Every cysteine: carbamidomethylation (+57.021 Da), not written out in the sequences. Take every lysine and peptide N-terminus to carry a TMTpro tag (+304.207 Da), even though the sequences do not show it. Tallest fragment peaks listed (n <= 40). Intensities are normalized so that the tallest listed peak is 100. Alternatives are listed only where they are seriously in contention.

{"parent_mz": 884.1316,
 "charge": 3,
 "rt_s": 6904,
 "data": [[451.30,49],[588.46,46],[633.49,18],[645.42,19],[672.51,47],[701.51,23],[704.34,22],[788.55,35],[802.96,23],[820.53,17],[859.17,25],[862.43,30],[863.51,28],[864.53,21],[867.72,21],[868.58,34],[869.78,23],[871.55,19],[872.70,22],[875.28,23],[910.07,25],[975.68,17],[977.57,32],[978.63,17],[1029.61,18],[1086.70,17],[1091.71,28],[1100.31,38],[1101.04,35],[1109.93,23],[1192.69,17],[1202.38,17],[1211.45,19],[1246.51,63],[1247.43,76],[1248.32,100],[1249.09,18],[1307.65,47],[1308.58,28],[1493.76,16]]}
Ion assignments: 451.30 = y_1 | 588.46 = y_2 | 701.51 = y_3 | 788.55 = y_4 | 1029.61 = y_6 | 672.51 = y_8²⁺ | 633.49 = b_3 | 704.34 = b_4 | 977.57 = b_6 | 1192.69 = b_8 | 1307.65 = b_9 | 1493.76 = b_10 | 975.68 = b_14²⁺ | 1100.31 = b_16²⁺ | 645.42 = b_9-H2O²⁺ | 859.17 = b_12-H2O²⁺ | 1091.71 = b_16-H2O²⁺ or b_7 | 978.63 = b_6 isotope | 1308.58 = b_9 isotope
Candidates, best first: {"AEQACLNTDWQIQSLHK": 0.99}
Mods: only the fixed ones
Elemental formula: C103[13C]14H186N28[15N]4O35S
From protein: TBC1 domain family member 31 (TBC1D31, Q96DN5)
Order not fixed by the main ion series: A1-Q3, C5-L6, N7-T8, I12-Q13

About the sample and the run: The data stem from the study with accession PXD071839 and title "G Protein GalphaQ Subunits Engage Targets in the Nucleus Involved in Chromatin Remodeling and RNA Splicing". The material is from Homo sapiens. Sample conditions: strain: HEK293A; material: cells; extract: streptavidin pulldown of biotinylated proteins; multiplexed conditions: Galphaq(Q209L)-TurboID, Galphaq(wild type)-TurboID, TurboID-CaaX control. The protease here was trypsin. Run on Orbitrap Fusion, fragmented with CID. The fragment scans are low resolution (about ±0.5 m/z).